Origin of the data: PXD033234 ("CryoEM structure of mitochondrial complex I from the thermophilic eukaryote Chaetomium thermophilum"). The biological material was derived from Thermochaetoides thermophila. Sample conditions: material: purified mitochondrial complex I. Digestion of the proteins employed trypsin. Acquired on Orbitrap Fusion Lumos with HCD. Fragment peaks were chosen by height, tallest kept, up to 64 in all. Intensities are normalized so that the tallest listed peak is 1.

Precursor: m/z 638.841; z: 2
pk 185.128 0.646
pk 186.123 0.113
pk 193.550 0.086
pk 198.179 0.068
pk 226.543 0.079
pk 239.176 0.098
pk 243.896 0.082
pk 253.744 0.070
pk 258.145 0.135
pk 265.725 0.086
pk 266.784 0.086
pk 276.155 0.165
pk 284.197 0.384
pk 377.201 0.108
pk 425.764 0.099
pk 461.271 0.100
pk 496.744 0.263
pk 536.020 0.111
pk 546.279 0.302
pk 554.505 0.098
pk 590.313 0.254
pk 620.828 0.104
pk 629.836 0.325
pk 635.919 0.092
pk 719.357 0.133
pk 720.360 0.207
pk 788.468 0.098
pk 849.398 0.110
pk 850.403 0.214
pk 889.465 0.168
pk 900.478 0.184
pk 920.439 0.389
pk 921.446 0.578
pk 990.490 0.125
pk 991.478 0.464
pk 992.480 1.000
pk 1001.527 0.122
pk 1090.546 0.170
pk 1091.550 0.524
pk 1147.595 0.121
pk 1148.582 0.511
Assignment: KGTTGLEGGVTEK
Assignment confidence: confident
Alternative assignments: -
PTMs: none
Molecular formula: C53H93N15O21
Calculated mass: 1275.6670 Da
Matched intensity: 34%
Bond coverage: 7 of 12
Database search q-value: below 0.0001
From protein: Transmembrane protein (CTHT_0012080, G0S123)
Precursor neutral mass: 1275.667 Da
Annotation:
m/z 186.123: b2
m/z 258.145: y2-H2O
m/z 276.155: y2
m/z 377.201: y3
m/z 546.279: y11++
m/z 590.313: y6
m/z 629.836: precursor-H2O++
m/z 719.357: y7
m/z 889.465: y9
m/z 900.478: b10
m/z 1001.527: b11
m/z 1091.550: y11
m/z 1148.582: y12